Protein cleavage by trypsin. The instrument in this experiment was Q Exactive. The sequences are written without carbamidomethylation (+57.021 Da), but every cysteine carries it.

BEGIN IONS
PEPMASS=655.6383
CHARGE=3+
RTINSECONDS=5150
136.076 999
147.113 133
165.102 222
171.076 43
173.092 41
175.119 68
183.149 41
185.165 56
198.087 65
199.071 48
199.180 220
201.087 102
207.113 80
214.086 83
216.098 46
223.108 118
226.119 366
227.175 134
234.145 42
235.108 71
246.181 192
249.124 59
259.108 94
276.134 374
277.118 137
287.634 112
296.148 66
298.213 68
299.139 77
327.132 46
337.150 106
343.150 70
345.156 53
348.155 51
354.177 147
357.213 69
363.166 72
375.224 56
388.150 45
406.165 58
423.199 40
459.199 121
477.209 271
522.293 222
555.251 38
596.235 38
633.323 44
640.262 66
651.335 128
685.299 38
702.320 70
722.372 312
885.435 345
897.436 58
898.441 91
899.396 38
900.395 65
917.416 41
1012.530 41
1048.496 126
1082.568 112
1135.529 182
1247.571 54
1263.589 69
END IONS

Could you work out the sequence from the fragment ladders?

For precursor m/z 655.6383 and charge 3+: neutral mass 1963.893 Da.

y series, C-terminal residue first, counted from water plus a proton (19.018):
y1 147.113: +128.095 = K
y2 246.181: +99.068 = V
y3 375.224: +129.043 = E
y4 522.293: +147.069 = F
y5 651.335: +129.042 = E
y6 722.372: +71.037 = A
y7 885.435: +163.063 = Y
y8 1048.496: +163.061 = Y
y9 1135.529: +87.033 = S
y10 1263.589: +128.060 = Q
Gap between the last y ion and the whole peptide (MH+): 701.31 = a stretch of undetermined residues

Stepping through the b ions from the N-terminus, beginning from a proton (1.007):
b2 276.134: +275.127 = maybe F + Q, or K + M(+15.99); order not shown
b3 363.166: +87.032 = S
b4 477.209: +114.043 = N
b6 702.320: +225.111 = maybe P + Q; order not shown
b8 917.416: +215.096 = maybe N + T, or Q + S; order not shown

So far the sequence reads (275.127 Da)SN(225.111 Da)QSYYAEFEVK, with masses in place of the unread parts.

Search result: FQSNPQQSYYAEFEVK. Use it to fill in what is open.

- FQ: calculated 275.127, observed 275.127
- PQ: calculated 225.111, observed 225.111
The peptide's calculated mass is 1963.895 Da.

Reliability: 0.99
Peak labels:
ion	m/z
Imm-Y	136.076
y1	147.113
internal-AE-CO	173.092
internal-QS-H2O	198.087
internal-AE	201.087
internal-YA-CO	207.113
internal-QS	216.098
internal-PQ	226.119
internal-YA	235.108
y2	246.181
internal-EF-CO	249.124
b2-NH3	259.108
b2	276.134
internal-EF	277.118
internal-YY-CO	299.139
internal-YY	327.132
b3-H2O	345.156
internal-AEF	348.155
internal-PQQ	354.177
y3-H2O	357.213
b3	363.166
y3	375.224
b4-H2O	459.199
b4	477.209
y4	522.293
y5-H2O	633.323
y5	651.335
b6-NH3	685.299
b6	702.320
y6	722.372
y7	885.435
b8-H2O	899.396
b8	917.416
y8	1048.496
y9	1135.529
y10	1263.589